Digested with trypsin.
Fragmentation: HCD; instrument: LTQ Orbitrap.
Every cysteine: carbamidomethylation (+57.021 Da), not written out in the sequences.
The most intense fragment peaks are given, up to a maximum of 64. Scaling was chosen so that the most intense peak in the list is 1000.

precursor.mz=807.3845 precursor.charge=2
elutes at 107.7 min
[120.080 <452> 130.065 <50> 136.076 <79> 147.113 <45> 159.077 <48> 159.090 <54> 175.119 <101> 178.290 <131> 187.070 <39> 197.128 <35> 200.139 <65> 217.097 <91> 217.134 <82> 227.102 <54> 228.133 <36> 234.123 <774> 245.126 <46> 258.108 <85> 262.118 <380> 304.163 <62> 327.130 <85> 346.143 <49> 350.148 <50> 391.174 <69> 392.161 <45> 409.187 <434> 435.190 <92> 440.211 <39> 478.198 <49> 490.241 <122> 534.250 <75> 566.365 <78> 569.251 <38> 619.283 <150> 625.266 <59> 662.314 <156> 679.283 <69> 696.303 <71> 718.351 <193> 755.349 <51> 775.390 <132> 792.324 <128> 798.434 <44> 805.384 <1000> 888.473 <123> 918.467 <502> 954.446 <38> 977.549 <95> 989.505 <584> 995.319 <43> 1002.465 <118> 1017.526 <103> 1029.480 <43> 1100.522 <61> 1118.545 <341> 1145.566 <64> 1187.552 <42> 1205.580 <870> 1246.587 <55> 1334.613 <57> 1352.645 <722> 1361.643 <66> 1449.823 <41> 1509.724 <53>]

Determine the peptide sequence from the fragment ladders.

At charge 2+, a precursor m/z of 807.3845 gives a neutral mass of 1612.754 Da.

Stepping through the y ions from the C-terminus, beginning from water plus a proton (19.018):
y1 175.119: +156.101 = R
y2 304.163: +129.044 = E
y3 490.241: +186.078 = W
y4 619.283: +129.042 = E
y5 718.351: +99.068 = V
y6 805.384: +87.033 = S
y7 918.467: +113.083 = L/I
y8 989.505: +71.038 = A
y9 1118.545: +129.040 = E
y10 1205.580: +87.035 = S
y11 1352.645: +147.065 = F
Delta mass, final y ion to intact peptide (MH+): 261.12 = possibly F + N (order not shown)

Take a proton (1.007) as the start and read the b series from the N-terminus:
b2 262.118: +261.111 = possibly F + N (order not shown)
b3 409.187: +147.069 = F
b5 625.266: +216.079 = possibly D + T, or E + S (order not shown)
b6 696.303: +71.037 = A

From these steps alone: [261.111]FSEALSVEWER. Any L could be I.

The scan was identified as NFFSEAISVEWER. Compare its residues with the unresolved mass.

NF weighs 261.111, for the gap of 261.111.
The peptide's calculated mass is 1612.752 Da.

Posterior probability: 0.99
Explained peaks:
ion	m/z
immonium F	120.08
immonium W	159.09
y1	175.12
a2	234.12
b2	262.12
y2	304.16
b3-H2O	391.17
b3-NH3	392.16
b3	409.19
int. FSEA	435.19
y3	490.24
y4	619.28
b5	625.27
b6	696.30
y5	718.35
y6	805.38
y7	918.47
y8	989.51
y9	1118.55
y10	1205.58
y11	1352.65